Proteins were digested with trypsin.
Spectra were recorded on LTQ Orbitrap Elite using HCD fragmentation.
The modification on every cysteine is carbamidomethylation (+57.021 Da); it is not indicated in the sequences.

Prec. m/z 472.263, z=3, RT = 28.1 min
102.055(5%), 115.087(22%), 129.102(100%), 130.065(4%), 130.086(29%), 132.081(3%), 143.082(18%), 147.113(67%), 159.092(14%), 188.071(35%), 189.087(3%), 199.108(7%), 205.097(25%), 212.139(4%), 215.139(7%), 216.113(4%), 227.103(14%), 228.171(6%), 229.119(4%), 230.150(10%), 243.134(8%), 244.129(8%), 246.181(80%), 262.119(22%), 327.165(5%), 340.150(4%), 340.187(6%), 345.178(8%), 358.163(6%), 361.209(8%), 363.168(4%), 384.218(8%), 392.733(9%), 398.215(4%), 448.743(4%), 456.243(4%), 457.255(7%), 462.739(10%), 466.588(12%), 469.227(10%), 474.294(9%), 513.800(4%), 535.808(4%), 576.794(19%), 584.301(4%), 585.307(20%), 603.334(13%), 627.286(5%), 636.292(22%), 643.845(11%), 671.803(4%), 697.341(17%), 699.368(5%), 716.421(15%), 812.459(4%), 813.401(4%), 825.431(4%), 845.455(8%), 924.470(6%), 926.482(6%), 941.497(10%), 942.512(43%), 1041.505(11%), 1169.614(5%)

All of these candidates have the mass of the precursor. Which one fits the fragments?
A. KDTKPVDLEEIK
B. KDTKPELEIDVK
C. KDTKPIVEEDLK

B. How many b and y ions match? 7 for A, 17 for B and 7 for C.

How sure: 99%
Peak assignments: {"147.113": "y1", "246.181": "y2", "361.209": "y3", "474.294": "y4", "603.334": "y5", "716.421": "y6", "845.455": "y7", "942.512": "y8", "535.808": "y9++", "643.845": "y11++", "244.129": "b2", "345.178": "b3", "699.368": "b6", "812.459": "b7", "941.497": "b8", "1169.614": "b10", "585.307": "b10++", "129.102": "y1-H2O", "130.086": "y1-NH3", "228.171": "y2-H2O", "227.103": "b2-NH3", "327.165": "b3-H2O", "456.243": "b4-NH3", "398.215": "b7-NH3++", "924.470": "b8-NH3", "462.739": "b8-NH3++", "576.794": "b10-NH3++", "466.588": "precursor-NH3+++", "212.139": "int(TK-H2O)", "215.139": "int(EL-CO)", "229.119": "int(ID)", "230.150": "int(TK)", "243.134": "int(EL)", "340.150": "int(EID-H2O)", "340.187": "int(PEL)", "358.163": "int(EID)", "469.227": "int(PELE)", "697.341": "int(PELEID)", "102.055": "immonium E"}